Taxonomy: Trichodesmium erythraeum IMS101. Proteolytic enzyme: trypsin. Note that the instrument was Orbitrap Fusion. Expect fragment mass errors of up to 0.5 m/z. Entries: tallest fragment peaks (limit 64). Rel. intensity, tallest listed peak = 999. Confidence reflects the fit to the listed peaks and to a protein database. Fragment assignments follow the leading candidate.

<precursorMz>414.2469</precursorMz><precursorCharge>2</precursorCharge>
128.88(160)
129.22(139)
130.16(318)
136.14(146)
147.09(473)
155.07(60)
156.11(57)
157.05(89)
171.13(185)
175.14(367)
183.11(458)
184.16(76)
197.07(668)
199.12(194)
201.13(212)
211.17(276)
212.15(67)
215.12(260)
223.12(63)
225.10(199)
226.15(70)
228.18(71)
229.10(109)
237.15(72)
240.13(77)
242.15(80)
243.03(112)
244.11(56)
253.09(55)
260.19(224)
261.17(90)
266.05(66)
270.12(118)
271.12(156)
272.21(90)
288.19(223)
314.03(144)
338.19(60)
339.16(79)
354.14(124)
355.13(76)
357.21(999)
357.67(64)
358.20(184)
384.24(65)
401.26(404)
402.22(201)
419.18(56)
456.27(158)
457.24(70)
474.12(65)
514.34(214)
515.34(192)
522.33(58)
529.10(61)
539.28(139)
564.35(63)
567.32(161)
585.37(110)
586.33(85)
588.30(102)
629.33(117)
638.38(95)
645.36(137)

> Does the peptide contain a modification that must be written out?
No modifications to list.

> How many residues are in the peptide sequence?
7 residues.

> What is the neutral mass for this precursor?
In daltons, 826.479, from (m/z − 1.00728) × 2.

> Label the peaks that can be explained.
147.09 y_1; 260.19 y_2; 357.21 y_3; 456.27 y_4; 585.37 y_5; 243.03 b_2; 242.15 y_2-H2O; 339.16 y_3-H2O; 567.32 y_5-H2O; 225.10 b_2-H2O; 354.14 b_3-H2O; 215.12 a_2

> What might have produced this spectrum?
ELEVPLK, probability 0.99

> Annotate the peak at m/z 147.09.
m/z 147.09 is y_1: the last residue (K), charge 1+.

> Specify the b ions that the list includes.
b2.

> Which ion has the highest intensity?
The ion at m/z 357.21 is y_3, corresponding to the last 3 residues (PLK), charge 1+.

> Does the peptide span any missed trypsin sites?
No.